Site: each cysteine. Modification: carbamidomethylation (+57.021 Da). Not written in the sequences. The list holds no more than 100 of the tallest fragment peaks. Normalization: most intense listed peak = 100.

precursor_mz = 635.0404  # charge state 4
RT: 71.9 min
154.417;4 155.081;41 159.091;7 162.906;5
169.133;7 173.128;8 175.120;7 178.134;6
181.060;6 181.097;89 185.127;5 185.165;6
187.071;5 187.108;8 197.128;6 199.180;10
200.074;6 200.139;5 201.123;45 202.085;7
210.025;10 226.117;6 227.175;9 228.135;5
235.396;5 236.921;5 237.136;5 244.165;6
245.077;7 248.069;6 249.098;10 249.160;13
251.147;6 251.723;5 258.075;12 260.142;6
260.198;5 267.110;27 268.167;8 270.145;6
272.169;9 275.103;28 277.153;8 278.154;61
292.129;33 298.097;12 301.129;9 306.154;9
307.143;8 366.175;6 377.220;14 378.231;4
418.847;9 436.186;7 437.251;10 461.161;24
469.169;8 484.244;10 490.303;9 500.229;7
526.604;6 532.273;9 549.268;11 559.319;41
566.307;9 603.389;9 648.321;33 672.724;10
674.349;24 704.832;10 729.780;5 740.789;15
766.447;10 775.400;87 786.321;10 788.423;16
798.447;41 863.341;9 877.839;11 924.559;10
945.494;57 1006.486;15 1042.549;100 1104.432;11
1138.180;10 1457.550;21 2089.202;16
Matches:
- YQLSVHESDEGNDCHYLLVMK [90%]
Mods: only the fixed ones
Theoretical neutral mass: 2536.1363 Da
Precursor error: -1.5 ppm
Share of listed intensity explained: 14%
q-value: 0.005
Fragment matches: 260.142 is y2-H2O, 275.103 is b2-NH3, 278.154 is y2, 292.129 is b2, 377.220 is y3, 490.303 is y4, 532.273 is y8++, 603.389 is y5, 766.447 is y6, 877.839 is b15-NH3++

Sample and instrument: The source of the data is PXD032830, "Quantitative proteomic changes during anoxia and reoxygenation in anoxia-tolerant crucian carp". Conditions of this sample: organism: Carassius carassius. The proteins had been digested by trypsin. The instrument used was Q Exactive.